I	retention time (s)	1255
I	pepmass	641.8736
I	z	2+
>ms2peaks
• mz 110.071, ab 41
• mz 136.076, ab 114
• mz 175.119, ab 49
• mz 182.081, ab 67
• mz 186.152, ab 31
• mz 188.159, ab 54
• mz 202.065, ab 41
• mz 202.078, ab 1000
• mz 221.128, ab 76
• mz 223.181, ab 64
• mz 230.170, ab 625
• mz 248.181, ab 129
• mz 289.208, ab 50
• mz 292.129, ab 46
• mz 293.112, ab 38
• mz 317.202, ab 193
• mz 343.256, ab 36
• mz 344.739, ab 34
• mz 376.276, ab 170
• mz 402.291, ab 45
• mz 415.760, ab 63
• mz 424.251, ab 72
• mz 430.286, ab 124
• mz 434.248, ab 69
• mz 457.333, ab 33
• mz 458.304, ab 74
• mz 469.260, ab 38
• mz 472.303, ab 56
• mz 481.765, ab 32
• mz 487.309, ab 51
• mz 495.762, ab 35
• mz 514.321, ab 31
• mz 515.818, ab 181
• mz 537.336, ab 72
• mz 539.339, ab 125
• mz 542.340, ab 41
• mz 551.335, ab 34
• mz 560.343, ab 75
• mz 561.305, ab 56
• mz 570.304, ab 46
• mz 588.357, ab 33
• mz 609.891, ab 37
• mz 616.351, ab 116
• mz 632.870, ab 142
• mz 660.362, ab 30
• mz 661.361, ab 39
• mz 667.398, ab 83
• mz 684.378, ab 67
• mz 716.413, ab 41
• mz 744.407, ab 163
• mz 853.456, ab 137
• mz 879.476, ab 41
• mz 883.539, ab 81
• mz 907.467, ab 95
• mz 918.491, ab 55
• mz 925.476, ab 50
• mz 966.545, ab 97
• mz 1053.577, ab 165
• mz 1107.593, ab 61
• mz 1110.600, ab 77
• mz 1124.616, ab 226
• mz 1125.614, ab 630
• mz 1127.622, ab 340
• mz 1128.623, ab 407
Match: (+229.16)-SLGEQYK(+229.16) (high, 98%)
Modifications: a TMT 6/10/11-plex tag on the N-terminus and a TMT 6/10/11-plex tag on K7
Monoisotopic mass: 1281.7334 Da
Explained intensity: 33%
Backbone bonds with an ion: 6 of 6
Measured neutral mass: 1281.733 Da
Fragment matches:
136.08 immonium Y
230.17 tag ion
289.21 a1
317.20 b1
376.28 y1
402.29 a2
430.29 b2
487.31 b3
539.34 y2
588.36 a4
616.35 b4
632.87 precursor-H2O(2+)
667.40 y3
716.41 a5
744.41 b5
853.46 y5
879.48 a6
907.47 b6
966.55 y6

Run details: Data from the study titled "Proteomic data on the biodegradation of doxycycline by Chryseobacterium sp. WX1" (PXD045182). The sample was sourced from Chryseobacterium sp. P567. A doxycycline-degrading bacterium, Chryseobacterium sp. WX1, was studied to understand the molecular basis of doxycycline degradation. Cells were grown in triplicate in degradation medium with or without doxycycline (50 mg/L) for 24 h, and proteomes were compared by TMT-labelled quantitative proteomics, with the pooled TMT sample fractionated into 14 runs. Sample conditions: strain: WX1; material: cells; time: 24 h; medium: doxycycline degradation medium. Proteins were subjected to digestion with trypsin. Instrument = Orbitrap Exploris 480; fragmentation = HCD.